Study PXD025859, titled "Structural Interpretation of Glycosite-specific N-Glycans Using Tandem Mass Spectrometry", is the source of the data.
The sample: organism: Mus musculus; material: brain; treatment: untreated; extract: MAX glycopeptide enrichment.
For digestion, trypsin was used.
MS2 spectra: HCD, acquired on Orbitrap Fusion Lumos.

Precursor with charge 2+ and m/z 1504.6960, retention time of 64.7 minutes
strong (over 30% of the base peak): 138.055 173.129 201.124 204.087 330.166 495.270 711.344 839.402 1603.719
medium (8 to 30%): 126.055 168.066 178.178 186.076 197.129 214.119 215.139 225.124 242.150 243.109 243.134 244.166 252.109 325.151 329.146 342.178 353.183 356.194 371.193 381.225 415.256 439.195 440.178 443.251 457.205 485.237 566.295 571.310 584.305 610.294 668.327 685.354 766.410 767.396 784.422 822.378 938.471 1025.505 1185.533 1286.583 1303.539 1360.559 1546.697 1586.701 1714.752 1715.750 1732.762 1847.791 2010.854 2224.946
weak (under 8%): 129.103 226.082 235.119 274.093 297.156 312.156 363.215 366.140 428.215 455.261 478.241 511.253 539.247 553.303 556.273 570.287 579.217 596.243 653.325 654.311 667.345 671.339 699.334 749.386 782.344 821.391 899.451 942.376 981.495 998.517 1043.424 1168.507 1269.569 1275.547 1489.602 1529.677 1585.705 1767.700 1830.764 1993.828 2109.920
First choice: SIEIQNVDVYDEGPYTC(+57.02)SVQTDNHPK, very high, 99%
Molecular formula: C128H194N34O48S | Calculated monoisotopic mass: 3007.3505 Da | Error: +8.9 ppm | Observed mass: 3007.377 Da | Termini: one end was not made by the enzyme
Fragment assignments: b3 (330.166) | y14 (1603.719) | b2 (201.124) | a2 (173.129) | y4 (495.270) | y7 (839.402) | y6 (711.344) | b4 (443.251) | y13 (1546.697) | y2 (244.166) | y15 (1732.762) | y11 (1286.583) | y10 (1185.533) | b7 (784.422) | y16 (1847.791) | y9 (1025.505) | y17 (2010.854) | QN internal (243.109) | QNVD internal (457.205) | IQ internal (242.150) | y7-NH3 (822.378) | b6-NH3 (668.327) | y5 (610.294) | QNV internal (342.178) | b6 (685.354) | NH internal (252.109) | y3 (381.225) | EIQ-H2O internal (353.183) | y15-NH3 (1715.750) | IQN internal (356.194) | b7-NH3 (767.396) | EIQ internal (371.193) | y8 (938.471) | b5 (571.310) | IE internal (243.134) | y14-NH3 (1586.701) | NVD internal (329.146) | y15-H2O (1714.752) | IE-H2O internal (225.124) | EIQN internal (485.237) | y19 (2224.946) | IE-CO internal (215.139) | NV internal (214.119) | b7-H2O (766.410) | a4 (415.256) | b8 (899.451) | NVDV internal (428.215) | y7-H2O (821.391) | y4-NH3 (478.241) | y17-NH3 (1993.828) | y18 (2109.920) | b3-H2O (312.156) | y16-NH3 (1830.764) | y13-NH3 (1529.677) | HP internal (235.119) | IQNV internal (455.261) | y14-H2O (1585.705) | b6-H2O (667.345) | y3-H2O (363.215) | b5-H2O (553.303) | y1-H2O (129.103) | y10-NH3 (1168.507) | b9-NH3 (981.495) | b9 (998.517)